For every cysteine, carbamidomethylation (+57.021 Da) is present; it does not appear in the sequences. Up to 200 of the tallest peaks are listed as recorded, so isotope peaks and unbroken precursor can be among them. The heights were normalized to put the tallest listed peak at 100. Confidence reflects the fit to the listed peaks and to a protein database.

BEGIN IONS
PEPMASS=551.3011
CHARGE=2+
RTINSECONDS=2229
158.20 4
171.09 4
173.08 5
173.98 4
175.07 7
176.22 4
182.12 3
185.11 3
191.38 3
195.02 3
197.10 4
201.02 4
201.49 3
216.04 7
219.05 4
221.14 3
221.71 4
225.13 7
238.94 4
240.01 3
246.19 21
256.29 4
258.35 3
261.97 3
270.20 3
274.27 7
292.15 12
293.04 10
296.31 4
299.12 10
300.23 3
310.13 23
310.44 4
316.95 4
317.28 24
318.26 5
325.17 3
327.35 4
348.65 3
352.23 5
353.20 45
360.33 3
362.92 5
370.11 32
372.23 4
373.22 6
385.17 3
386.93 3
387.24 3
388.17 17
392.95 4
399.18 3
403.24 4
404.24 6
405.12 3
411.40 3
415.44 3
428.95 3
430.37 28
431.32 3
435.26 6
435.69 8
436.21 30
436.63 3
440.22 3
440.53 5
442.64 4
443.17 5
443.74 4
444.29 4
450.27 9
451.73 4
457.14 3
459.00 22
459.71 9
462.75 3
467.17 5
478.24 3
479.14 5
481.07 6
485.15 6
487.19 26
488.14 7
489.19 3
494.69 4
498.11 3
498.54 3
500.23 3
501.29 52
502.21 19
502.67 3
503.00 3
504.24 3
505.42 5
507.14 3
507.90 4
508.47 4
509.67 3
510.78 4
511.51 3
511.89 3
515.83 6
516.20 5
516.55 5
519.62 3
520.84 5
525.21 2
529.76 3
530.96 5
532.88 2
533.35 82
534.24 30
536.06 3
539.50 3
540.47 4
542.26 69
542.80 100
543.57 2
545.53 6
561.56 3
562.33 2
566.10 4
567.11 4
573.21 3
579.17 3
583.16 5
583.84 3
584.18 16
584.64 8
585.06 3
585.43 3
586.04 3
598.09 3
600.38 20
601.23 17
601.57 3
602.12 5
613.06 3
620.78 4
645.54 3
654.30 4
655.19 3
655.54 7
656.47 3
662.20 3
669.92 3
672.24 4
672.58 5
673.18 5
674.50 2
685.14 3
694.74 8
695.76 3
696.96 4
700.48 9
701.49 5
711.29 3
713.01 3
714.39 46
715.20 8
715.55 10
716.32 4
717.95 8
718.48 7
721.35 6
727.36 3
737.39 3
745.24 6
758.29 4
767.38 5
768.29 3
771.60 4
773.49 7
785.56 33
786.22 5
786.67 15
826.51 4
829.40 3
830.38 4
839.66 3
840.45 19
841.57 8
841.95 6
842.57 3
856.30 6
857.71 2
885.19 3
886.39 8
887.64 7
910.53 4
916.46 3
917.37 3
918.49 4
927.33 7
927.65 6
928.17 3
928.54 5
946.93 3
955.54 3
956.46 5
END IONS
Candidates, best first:
1. SGATANVALAAR, probability 99%
Modifications: none
Backbone bonds with an ion: 7 of 11
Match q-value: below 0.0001
Protein: Apple domain-containing protein (AB1Y20_016331, A0AB34ICG1)
Taxon: Prymnesium parvum
Order taken from the database: S1-A3, L9-A10, A11-R12
Marked peaks:
precursor-H2O^2 542.80
y5 501.29
y7 714.39
y8 785.56
b5-H2O 370.11
y4 430.37
y3 or b4 317.28
y2 246.19
y6 600.38
b5 388.17
b7-NH3 584.18
b4-H2O or y3-H2O 299.12
y7+i 715.20
y9 886.39
y4+i 431.32

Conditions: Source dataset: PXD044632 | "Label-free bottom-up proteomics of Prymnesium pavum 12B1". Sample: Prymnesium parvum. Conditions of this sample: strain: 12B1; material: lyophilized cell pellet; extract: tryptic peptides (urea/SDS lysate). Digested with trypsin. Instrument and fragmentation method: Orbitrap Fusion, CID. Fragments were measured at unit resolution, so match them within 0.5 m/z.